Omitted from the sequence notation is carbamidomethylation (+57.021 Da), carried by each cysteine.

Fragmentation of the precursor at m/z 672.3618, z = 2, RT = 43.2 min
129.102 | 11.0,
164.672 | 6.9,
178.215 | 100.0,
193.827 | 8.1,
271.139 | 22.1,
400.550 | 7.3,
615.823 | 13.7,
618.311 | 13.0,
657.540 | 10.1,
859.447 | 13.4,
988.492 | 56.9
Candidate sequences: {"LK[+114.0429]ELQNEVEK": 0.90}
Mods: a diglycine remnant of ubiquitin on K2 | Molecular formula: C57H98N16O21 | Calculated mass: 1342.7092 Da | Precursor error: -0.1 ppm | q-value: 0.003
Fragment matches:
mz,ion
618.311,y5
859.447,y7 +LQ
988.492,y8 +E
615.823,y9++ +K[+114.0429]
129.102,y1-H2O

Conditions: The sample originates from Homo sapiens. Conditions of this sample: strain: HEK293T; material: cells; genotype: mysterin wild type overexpression; extract: K-ε-GG ubiquitin remnant peptide enrichment. Peptides were generated by digestion with trypsin. Fragmentation by HCD; spectra measured on Orbitrap Fusion Lumos.